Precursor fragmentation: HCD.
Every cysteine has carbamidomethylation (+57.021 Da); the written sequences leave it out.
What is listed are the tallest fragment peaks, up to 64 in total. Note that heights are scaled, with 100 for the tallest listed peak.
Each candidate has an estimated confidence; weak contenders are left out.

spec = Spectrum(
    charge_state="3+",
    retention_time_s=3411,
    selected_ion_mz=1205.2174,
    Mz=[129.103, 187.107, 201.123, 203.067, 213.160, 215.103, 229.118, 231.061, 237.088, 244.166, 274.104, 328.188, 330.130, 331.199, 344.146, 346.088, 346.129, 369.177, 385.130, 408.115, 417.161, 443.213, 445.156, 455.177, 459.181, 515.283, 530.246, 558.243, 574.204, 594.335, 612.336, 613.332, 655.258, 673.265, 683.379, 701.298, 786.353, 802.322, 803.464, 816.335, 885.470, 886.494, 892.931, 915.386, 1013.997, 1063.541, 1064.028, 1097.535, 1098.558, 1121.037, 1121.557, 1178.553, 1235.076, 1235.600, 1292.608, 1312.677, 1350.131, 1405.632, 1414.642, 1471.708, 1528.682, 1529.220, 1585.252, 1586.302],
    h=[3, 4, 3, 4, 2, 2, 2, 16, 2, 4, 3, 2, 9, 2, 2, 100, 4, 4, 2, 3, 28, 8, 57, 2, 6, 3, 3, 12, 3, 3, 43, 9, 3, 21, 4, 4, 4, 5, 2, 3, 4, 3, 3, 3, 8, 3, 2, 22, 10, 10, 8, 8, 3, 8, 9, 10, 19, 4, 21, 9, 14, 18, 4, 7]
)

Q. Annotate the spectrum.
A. y2 +PK at 244.166 | y3 +S at 331.199 | y5 +PS at 515.283 | y6 +P at 612.336 | y7 +A at 683.379 | y9 +TT at 885.470 | y11 +PD at 1097.535 | y12 2+ +K at 613.332 | y13 +S at 1312.677 | y17 2+ at 892.931 | y19 2+ +IE at 1013.997 | y20 2+ +V at 1063.541 | y21 2+ +D at 1121.037 | y22 2+ +D at 1178.553 | y23 2+ +L at 1235.076 | y24 2+ +D at 1292.608 | y25 2+ +D at 1350.131 | y26 2+ +E at 1414.642 | y28 2+ +DI at 1528.682 | y29 2+ +I at 1585.252 | b2 +DD at 231.061 | b3 +D at 346.088 | b4 +V at 445.156 | b5 +I at 558.243 | b6 +D at 673.265 | b7 +I at 786.353 | b8 +E at 915.386 | y1-H2O at 129.103 | y6-H2O at 594.335 | y26-H2O 2+ at 1405.632 | b6-H2O at 655.258 | a2 at 203.067 | a4 at 417.161 | a5 at 530.246 | int. DV-CO at 187.107 | int. ID-CO at 201.123 | int. VI at 213.160 | int. DV at 215.103 | int. ID at 229.118 | int. DVI at 328.188 | int. DDV at 330.130 | int. DDL at 344.146 | int. PPSS at 369.177 | int. DDVI at 443.213

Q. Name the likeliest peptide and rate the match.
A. DDDVIDIEDDLDDVIEEVEDSKPDTTAPPSSPK, 0.99

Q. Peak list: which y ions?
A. y2, y3, y5, y6, y7, y9, y11, y12, y13, y17, y19, y20, y21, y22, y23, y24, y25, y26, y28 and y29.

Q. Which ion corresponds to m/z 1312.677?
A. At m/z 1312.677: y13, corresponding to the last 13 residues (SKPDTTAPPSSPK), charge 1+.

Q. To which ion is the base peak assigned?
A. The ion b3 gives the peak at m/z 346.088; it corresponds to the first 3 residues (DDD), charge 1+.